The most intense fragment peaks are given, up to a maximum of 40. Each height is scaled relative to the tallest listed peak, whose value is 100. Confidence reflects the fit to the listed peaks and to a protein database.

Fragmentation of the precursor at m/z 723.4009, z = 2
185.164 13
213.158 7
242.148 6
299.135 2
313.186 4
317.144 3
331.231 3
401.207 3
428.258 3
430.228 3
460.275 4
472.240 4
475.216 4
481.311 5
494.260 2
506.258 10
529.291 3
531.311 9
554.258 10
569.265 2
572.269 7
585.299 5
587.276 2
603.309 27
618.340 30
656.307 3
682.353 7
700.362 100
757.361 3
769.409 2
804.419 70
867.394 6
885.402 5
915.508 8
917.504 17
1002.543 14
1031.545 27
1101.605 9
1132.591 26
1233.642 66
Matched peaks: 331.231 [y3], 460.275 [y4], 531.311 [y5], 618.340 [y6], 804.419 [y7], 917.504 [y8], 1031.545 [y9], 1132.591 [y10], 1233.642 [y11], 213.158 [b2], 529.291 [b5], 185.164 [a2], 299.135 [internal TTN-H2O], 317.144 [internal TTN], 430.228 [internal TTNL]
Call: IVTTNLWSAELAK (confident, 99%)
Mods: none; Molecular formula: C66H108N16O20; Theoretical neutral mass: 1444.7926 Da; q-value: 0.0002

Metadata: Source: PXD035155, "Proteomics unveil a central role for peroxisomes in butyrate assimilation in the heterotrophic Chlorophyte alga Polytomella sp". Derived from Polytomella sp. SAG 198.80. Sample conditions: strain: SAG 198.80; material: cells; medium: HAP medium with acetate (1 gC/L); time: exponential growth phase. Digested with trypsin. Mass spectrometer: Q Exactive HF.